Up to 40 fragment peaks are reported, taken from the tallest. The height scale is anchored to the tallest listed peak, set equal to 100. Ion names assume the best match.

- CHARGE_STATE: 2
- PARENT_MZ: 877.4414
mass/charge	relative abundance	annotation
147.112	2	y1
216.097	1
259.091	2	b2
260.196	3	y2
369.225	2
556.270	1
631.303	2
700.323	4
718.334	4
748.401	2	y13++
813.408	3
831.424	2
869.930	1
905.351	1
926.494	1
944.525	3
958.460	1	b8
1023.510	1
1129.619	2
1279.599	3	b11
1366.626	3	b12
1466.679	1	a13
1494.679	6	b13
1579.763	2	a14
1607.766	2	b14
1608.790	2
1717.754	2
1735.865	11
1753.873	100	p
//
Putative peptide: EELGFRPEYSASQLK
Certainty: good, 90%
Other contenders: none close
PTMs: none; Formula: C78H120N20O26; Calculated monoisotopic mass: 1752.8683 Da; Precursor error: -0.0 ppm; Matched intensity: 75%; Bonds covered: 6 of 14; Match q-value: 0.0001; Order not shown by the fragments: L3-E8, Y9-A11

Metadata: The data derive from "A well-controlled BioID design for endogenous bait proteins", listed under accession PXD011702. Sample origin: Homo sapiens. Sample details: strain: HCT116; material: cells; treatment: doxorubicin and biotin; dose: doxorubicin 1 µM; biotin 50 µM; time: 24 h; medium: McCoy's 5A with dialyzed FBS; extract: streptavidin enrichment of biotinylated proteins. Peptides were generated by digestion with trypsin. Tandem mass spectra were obtained on Q Exactive. Charge deconvolution was applied to those fragments whose charge was readable.